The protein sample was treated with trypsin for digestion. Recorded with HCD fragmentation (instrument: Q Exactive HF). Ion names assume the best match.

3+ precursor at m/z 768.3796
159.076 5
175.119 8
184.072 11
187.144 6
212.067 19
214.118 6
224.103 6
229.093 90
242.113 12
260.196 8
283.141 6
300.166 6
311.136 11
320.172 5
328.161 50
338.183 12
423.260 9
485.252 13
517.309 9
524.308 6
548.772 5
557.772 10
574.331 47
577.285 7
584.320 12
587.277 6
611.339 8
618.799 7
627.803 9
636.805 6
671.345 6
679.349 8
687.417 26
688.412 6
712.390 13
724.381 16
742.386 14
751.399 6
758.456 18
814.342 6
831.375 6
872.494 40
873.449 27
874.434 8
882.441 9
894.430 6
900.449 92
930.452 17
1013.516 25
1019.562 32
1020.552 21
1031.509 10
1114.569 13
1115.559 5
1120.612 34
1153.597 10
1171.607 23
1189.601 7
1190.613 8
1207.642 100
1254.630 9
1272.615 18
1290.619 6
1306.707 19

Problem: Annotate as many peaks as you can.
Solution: 260.196 y2+ | 320.172 b3-H2O+ | 338.183 b3+ | 423.260 y3+ | 485.252 b4+ | 524.308 y4+ | 557.772 b11-H2O++ | 584.320 b5+ | 611.339 y5+ | 636.805 b13-H2O++ | 671.345 b6+ | 712.390 y6+ | 724.381 b7-H2O+ | 742.386 b7+ | 751.399 y7-H2O+ | 882.441 y8-H2O+ | 900.449 y8+ | 930.452 b9+ | 1013.516 y9+ | 1031.509 b10+ | 1114.569 y10+ | 1153.597 y11-H2O+ | 1171.607 y11+ | 1254.630 y12-H2O+ | 1272.615 b13-H2O+ | 1290.619 b13+

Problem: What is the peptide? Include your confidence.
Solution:
1) VTHFVSAMGTTGTIMGTSTYLK 90%
Another precursor seems to contribute: NNVSTFNAIGGALTR (2+), giving 175.119 y1+ | 229.093 b2+ | 328.161 b3+ | 517.309 y5+ | 574.331 y6+ | 687.417 y7+ | 758.456 y8+ | 872.494 y9+ | 1019.562 y10+ | 1120.612 y11+ | 1207.642 y12+ | 1306.707 y13+